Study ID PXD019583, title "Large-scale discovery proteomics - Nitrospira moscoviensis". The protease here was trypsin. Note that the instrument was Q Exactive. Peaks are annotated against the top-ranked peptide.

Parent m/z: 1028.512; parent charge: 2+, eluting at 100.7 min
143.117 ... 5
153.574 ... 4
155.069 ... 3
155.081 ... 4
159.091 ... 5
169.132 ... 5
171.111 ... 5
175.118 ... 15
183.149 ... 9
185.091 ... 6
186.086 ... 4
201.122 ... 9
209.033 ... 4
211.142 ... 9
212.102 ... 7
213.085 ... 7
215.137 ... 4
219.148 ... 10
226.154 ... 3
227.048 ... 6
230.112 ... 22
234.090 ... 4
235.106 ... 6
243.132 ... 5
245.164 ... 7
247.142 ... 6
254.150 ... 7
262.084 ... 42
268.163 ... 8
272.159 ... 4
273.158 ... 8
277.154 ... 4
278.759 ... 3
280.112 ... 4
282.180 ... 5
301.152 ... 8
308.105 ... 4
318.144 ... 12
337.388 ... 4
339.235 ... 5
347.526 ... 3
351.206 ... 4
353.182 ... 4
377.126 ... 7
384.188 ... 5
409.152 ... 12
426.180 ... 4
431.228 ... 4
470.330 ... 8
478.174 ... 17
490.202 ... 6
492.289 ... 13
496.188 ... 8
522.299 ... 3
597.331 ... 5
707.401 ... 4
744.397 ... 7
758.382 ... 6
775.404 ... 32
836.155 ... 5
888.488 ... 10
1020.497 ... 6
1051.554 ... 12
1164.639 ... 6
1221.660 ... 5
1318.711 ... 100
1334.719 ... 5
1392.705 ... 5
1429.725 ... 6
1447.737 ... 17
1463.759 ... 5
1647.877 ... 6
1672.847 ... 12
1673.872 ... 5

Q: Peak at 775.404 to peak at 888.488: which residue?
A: The distance between the peaks is 113.084, which fits the residue mass of leucine or isoleucine (L/I), 113.084.

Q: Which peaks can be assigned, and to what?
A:
ion	m/z
y1 +R	175.118
y4 +FGI	492.289
y7 +PGE	775.404
y8 +L	888.488
y9 +Y	1051.554
y10 +I	1164.639
y11 +G	1221.660
y12 +P	1318.711
y13 +E	1447.737
y15 +SI	1647.877
b2 +TC[Carbamidomethyl]	262.084
b3 +F	409.152
b4 +S	496.188
y7-NH3	758.382
y13-H2O	1429.725
b4-H2O	478.174
a2	234.090
int(GI-CO)	143.117
int(PG)	155.081
int(GI)	171.111
int(LP-CO)	183.149
int(SI)	201.122
int(LP)	211.142
int(IE-CO)	215.137
int(FS)	235.106
int(IE)	243.132
int(PGI)	268.163
int(IY)	277.154
int(C[Carbamidomethyl]F-CO)	280.112
int(C[Carbamidomethyl]F)	308.105
int(PGIY)	431.228

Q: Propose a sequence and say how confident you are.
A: TC[Carbamidomethyl]FSIEPGIYLPGEFGIR - 99%

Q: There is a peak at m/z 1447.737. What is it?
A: Ion: y13. m/z: 1447.737. Corresponds to the last 13 residues (EPGIYLPGEFGIR), charge 1+.

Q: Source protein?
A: Peptidase M24 (NITMOv2_0188, A0A0K2G6Q5), residues 359 to 376.

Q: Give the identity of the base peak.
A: m/z 1318.711 corresponds to y12, i.e. the last 12 residues (PGIYLPGEFGIR), charge 1+.

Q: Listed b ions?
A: b2, b3 and b4.